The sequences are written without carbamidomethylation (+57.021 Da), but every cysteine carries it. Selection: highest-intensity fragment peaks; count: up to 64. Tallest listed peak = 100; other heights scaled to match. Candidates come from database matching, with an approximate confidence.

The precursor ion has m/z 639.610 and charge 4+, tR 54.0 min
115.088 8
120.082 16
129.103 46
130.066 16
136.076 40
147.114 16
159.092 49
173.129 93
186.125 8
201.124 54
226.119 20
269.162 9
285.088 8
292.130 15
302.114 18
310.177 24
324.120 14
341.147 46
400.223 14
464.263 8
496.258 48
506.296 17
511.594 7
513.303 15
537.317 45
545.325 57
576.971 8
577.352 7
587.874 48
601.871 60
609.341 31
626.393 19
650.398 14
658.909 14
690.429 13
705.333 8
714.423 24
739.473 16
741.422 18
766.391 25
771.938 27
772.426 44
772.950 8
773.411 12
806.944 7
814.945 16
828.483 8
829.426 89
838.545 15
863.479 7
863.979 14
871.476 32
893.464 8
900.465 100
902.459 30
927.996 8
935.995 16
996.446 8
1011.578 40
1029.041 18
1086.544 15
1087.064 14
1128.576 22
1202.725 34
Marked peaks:
ion	m/z
y(1)	147.114
y(2)	310.177
y(3)	496.258
y(4)	609.341
y(6)	829.426
y(7)	900.465
y(9)	1128.576
b(2)	186.125
b(4)	400.223
b(5)	513.303
b(6)	626.393
b(7)	739.473
b(8)	838.545
b(10)²⁺	545.325
b(11)	1202.725
b(11)²⁺	601.871
b(12)²⁺	650.398
b(13)²⁺	714.423
b(14)²⁺	771.938
b(15)²⁺	828.483
y(1)-H2O	129.103
PQ internal	226.119
AGY internal	292.130
PQN(+0.98) internal	341.147
LVHN internal	464.263
Y immonium	136.076
W immonium	159.092
Putative IDs:
#1 GKDVLLLVHNLPQN(+0.98)LAGYIWYK (0.98)
Mods: deamidation on N14
Theoretical neutral mass: 2554.3948 Da
Backbone bonds with an ion: 17 of 21
Precursor neutral mass: 2554.411 Da
Stretches of unproven order: G1-K2, D3-V4, H9-N10, G17-Y18

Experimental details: Species: Homo sapiens. Protease for the digest: trypsin. The fragmentation method was HCD.